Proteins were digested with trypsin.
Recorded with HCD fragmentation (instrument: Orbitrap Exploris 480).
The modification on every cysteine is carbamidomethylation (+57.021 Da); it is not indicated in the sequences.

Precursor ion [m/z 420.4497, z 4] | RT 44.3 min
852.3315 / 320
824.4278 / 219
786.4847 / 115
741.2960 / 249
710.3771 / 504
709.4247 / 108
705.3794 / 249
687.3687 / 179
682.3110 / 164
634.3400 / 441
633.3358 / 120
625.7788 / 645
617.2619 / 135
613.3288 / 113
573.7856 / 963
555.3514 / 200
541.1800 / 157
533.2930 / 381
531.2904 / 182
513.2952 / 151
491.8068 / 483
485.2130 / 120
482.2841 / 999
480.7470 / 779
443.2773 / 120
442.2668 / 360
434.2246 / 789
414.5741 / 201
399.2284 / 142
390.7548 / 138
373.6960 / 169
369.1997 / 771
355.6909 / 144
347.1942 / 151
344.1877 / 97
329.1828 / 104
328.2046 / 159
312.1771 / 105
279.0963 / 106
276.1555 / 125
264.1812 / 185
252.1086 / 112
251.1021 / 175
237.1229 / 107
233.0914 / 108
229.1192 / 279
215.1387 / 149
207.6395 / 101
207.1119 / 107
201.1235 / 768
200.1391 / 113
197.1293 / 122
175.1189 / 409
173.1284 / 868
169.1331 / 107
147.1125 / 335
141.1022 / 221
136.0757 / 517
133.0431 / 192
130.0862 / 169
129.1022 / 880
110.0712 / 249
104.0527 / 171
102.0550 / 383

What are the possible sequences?
#1 VESLCEHNPMLGHR: 99%

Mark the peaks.
482.2841 = y4; 369.1997 = y3; 201.1235 = a2; 625.7788 = y10++; 710.3771 = y6; 175.1189 = y1; 102.0550 = immonium E; 229.1192 = b2; 110.0712 = immonium H; 824.4278 = y7; 133.0431 = immonium C(cam); 104.0527 = immonium M; 682.3110 = y11++; 541.1800 = int. CEHN; 355.6909 = y6++; 617.2619 = y10-NH3++; 485.2130 = b8++; 613.3288 = y5; 312.1771 = y2
Likely interfering peptide: AKEIIATVSAEK/3 at m/z 420.58, with 147.1125 = y1; 200.1391 = b2; 276.1555 = y2; 329.1828 = b3; 347.1942 = y3; 434.2246 = y4; 442.2668 = b4; 533.2930 = y5; 555.3514 = b5; 634.3400 = y6; 705.3794 = y7